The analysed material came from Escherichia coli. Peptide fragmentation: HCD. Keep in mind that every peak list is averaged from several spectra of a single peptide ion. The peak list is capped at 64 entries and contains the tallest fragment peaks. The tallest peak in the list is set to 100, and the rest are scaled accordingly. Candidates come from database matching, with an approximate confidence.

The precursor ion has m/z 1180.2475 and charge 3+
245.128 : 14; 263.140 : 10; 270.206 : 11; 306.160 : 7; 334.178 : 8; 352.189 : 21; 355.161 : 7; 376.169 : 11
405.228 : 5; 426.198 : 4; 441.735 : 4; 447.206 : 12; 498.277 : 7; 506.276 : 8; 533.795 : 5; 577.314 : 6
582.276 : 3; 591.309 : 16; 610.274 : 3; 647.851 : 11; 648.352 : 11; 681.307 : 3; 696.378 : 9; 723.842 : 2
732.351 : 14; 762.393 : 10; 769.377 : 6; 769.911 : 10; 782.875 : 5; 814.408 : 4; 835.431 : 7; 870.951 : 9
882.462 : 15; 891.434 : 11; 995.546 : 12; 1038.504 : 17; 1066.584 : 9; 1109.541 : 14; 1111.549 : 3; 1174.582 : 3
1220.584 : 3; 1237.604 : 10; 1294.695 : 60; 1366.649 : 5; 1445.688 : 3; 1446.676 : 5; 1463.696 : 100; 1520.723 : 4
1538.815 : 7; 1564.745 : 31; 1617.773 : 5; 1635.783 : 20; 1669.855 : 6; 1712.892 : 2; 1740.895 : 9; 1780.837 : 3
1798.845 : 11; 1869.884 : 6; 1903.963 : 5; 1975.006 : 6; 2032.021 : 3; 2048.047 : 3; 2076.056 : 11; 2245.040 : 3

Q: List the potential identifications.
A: {"RGAPNC[+57.0215]LLLADLPFMAYATPEQAFENAATVMR": "near certain, 99%"}

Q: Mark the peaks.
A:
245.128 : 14 y(4)-NH3++; 263.140 : 10 ?; 270.206 : 11 ?; 306.160 : 7 y(2); 334.178 : 8 ?; 352.189 : 21 ?; 355.161 : 7 internal-PEQ; 376.169 : 11 internal-PFM
405.228 : 5 y(3); 426.198 : 4 internal-PEQA; 441.735 : 4 b(8)++; 447.206 : 12 internal-PFMA; 498.277 : 7 b(9)++; 506.276 : 8 y(4); 533.795 : 5 b(10)++; 577.314 : 6 y(5)
582.276 : 3 ?; 591.309 : 16 b(11)++; 610.274 : 3 internal-PFMAY; 647.851 : 11 b(12)++; 648.352 : 11 y(6); 681.307 : 3 internal-PFMAYA; 696.378 : 9 b(13)++; 723.842 : 2 y(13)-NH3++
732.351 : 14 y(13)++; 762.393 : 10 y(7); 769.377 : 6 b(7); 769.911 : 10 b(14)++; 782.875 : 5 y(14)++; 814.408 : 4 ?; 835.431 : 7 b(15)++; 870.951 : 9 b(16)++
882.462 : 15 b(8); 891.434 : 11 y(8); 995.546 : 12 b(9); 1038.504 : 17 y(9); 1066.584 : 9 b(10); 1109.541 : 14 y(10); 1111.549 : 3 ?; 1174.582 : 3 precursor-NH3+++
1220.584 : 3 y(11)-NH3; 1237.604 : 10 y(11); 1294.695 : 60 b(12); 1366.649 : 5 y(12); 1445.688 : 3 y(13)-H2O; 1446.676 : 5 y(13)-NH3; 1463.696 : 100 y(13); 1520.723 : 4 ?
1538.815 : 7 b(14); 1564.745 : 31 y(14); 1617.773 : 5 y(15)-H2O; 1635.783 : 20 y(15); 1669.855 : 6 b(15); 1712.892 : 2 a(16); 1740.895 : 9 b(16); 1780.837 : 3 y(16)-H2O
1798.845 : 11 y(16); 1869.884 : 6 y(17); 1903.963 : 5 b(17); 1975.006 : 6 b(18); 2032.021 : 3 ?; 2048.047 : 3 a(19); 2076.056 : 11 b(19); 2245.040 : 3 y(20)

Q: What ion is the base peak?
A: m/z 1463.696 = y(13); the last 13 residues (PEQAFENAATVMR), charge 1+.